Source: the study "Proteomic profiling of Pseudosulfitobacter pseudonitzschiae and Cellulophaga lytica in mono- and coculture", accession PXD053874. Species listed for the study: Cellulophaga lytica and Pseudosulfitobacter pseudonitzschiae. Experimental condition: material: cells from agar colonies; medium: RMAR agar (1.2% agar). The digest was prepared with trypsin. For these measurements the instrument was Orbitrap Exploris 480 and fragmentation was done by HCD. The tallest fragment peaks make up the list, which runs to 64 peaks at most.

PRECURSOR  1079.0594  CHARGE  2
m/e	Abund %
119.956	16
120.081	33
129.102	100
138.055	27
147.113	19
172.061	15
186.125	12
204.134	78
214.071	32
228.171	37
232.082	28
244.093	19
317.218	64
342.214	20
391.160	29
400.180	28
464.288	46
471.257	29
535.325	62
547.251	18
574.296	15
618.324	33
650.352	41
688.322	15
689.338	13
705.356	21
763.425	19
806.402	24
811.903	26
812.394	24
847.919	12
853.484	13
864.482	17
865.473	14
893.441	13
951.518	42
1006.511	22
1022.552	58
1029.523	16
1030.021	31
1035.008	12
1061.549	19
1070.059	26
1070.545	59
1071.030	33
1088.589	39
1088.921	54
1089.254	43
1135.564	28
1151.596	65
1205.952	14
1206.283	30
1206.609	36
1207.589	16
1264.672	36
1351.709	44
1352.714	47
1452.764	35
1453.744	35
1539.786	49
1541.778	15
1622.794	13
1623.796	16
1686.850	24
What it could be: {"VKNEFSTSLEASTIDAFIGK": "99%"}
Modified residues: none | Intensity explained: 71% | Bonds covered: 18 of 19 | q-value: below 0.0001
Peak annotations:
- 129.102: y1-H2O
- 204.134: y2
- 1151.596: y11
- 317.218: y3
- 535.325: y5
- 1070.545: parent-NH3(2+)
- 1022.552: y10
- 1539.786: y15
- 1352.714: y13 iso1
- 464.288: y4
- 1351.709: y13
- 951.518: y9
- 650.352: y6
- 228.171: b2
- 1206.609: b11
- 1264.672: y12
- 1452.764: y14
- 618.324: b5
- 120.081: imm F
- 1030.021: y19(2+) iso1
- 471.257: b4
- 391.160: internal-NEF
- 1135.564: b10
- 1070.059: parent-H2O(2+)
- 811.903: b15(2+)
- 1686.850: y16
- 806.402: b7
- 1006.511: b9
- 705.356: b6
- 342.214: b3
- 244.093: internal-NE
- 147.113: y1
- 864.482: y8
- 1029.523: y19(2+)
- 1623.796: b15 iso1
- 688.322: b6-NH3
- 689.338: b13-NH3(2+)
- 893.441: b8
- 1622.794: b15
- 186.125: y2-H2O